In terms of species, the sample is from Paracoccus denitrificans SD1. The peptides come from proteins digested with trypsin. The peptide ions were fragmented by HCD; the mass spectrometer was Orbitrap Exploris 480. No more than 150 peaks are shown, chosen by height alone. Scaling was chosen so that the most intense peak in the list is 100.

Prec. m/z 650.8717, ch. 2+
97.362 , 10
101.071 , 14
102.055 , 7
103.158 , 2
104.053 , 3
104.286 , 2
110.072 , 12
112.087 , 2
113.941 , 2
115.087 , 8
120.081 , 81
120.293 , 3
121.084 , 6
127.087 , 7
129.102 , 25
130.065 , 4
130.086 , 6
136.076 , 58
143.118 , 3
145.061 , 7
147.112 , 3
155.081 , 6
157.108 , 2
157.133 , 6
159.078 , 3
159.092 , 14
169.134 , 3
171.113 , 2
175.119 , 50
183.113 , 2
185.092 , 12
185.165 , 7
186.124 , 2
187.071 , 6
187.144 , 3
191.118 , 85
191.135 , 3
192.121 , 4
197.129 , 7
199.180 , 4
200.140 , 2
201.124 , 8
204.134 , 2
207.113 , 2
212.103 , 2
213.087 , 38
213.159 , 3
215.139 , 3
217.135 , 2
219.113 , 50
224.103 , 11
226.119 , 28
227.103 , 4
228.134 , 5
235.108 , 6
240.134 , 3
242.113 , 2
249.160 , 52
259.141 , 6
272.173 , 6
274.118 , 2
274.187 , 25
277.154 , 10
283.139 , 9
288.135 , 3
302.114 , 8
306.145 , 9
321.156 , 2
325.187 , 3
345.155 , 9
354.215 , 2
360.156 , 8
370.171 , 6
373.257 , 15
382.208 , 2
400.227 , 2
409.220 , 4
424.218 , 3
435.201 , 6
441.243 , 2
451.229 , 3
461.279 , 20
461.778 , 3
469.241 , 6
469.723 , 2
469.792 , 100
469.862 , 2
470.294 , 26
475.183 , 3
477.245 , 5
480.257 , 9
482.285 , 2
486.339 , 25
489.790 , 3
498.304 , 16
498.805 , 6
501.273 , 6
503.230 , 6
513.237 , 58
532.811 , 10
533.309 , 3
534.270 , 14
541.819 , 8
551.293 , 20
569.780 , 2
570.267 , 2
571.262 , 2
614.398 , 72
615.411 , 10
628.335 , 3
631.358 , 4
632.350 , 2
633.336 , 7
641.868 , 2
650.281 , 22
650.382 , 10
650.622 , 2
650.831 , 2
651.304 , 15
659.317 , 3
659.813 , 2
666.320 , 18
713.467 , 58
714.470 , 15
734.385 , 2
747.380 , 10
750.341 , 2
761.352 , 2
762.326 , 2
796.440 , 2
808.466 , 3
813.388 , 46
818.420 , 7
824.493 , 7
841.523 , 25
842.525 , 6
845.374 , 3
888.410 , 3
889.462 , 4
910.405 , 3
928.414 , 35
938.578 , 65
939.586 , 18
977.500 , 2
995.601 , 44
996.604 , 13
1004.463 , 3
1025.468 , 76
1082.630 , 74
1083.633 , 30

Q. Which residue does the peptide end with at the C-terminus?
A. Arginine, written R.

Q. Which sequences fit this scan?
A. AFSGPQVQLVVR
Probability: 0.99

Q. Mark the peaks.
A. y8²⁺ = 469.792 | a2 = 191.118 | imm. F = 120.081 | y10 = 1082.630 | y5 = 614.398 | y8 = 938.578 | y6 = 713.467 | y1 = 175.119 | b2 = 219.113 | y9 = 995.601 | y10+i = 1083.633 | internal PQ = 226.119 | y8²⁺+i = 470.294 | y7 = 841.523 | y4 = 486.339 | y2 = 274.187 | y8-NH3²⁺ = 461.279 | y8+i = 939.586 | y9²⁺ = 498.304 | y3 = 373.257 | y6+i = 714.470 | imm. Q = 101.071 | y9+i = 996.604 | internal SGP-H2O = 224.103 | y10-H2O²⁺ = 532.811 | b4-H2O = 345.155 | internal GPQ = 283.139 | b3 = 306.145 | y10²⁺ = 541.819 | internal GP-CO = 127.087 | y7-NH3 = 824.493 | internal SG = 145.061 | internal LV-CO = 185.165 | internal FS = 235.108 | y7+i = 842.525 | internal SGPQ = 370.171 | internal GP = 155.081 | y9²⁺+i = 498.805 | imm. F+i = 121.084 | internal QV = 228.134 | a2+i = 192.121 | b3-H2O = 288.135 | y10-H2O²⁺+i = 533.309 | y9-NH3²⁺ = 489.790 | y8-NH3²⁺+i = 461.778 | internal PQV = 325.187 | internal LV = 213.159 | internal QV-CO = 200.140 | internal FS-CO = 207.113 | b6-H2O = 570.267 | internal GPQV = 382.208 | y1-H2O = 157.108 | internal SGP = 242.113 | precursor-H2O²⁺ = 641.868 | imm. R-NH3 = 112.087

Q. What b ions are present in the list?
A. b2 and b3.

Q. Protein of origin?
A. ABC transporter related protein (Pden_5048, A1BC64), residues 298 to 309.